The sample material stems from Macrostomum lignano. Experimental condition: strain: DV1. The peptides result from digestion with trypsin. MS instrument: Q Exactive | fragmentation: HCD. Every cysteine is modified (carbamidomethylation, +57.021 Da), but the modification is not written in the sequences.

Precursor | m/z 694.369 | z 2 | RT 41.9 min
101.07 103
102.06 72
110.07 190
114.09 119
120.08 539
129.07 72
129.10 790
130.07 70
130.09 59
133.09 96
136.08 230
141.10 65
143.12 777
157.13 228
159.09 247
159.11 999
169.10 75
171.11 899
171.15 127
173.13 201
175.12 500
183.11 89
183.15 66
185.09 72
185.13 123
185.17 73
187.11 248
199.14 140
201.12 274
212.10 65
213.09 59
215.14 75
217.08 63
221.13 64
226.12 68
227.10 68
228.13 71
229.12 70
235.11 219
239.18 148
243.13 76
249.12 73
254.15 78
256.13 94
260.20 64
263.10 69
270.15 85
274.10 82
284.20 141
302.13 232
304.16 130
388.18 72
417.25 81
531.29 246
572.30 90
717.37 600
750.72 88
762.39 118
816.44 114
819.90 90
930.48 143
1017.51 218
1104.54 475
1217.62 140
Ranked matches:
* VALSSNVWNLER, probability 99%
Molecular formula: C61H98N18O19; Calculated monoisotopic mass: 1386.7256 Da; Intensity explained: 40%; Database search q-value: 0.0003; Residues the ladder does not order: V1-A2
Assigned peaks: 102.06 = immonium E, 143.12 = a2, 159.09 = immonium W, 171.11 = b2, 175.12 = y1, 284.20 = b3, 304.16 = y2, 388.18 = internal-SSNV, 417.25 = y3, 531.29 = y4, 717.37 = y5, 816.44 = y6, 930.48 = y7, 1017.51 = y8, 1104.54 = y9, 1217.62 = y10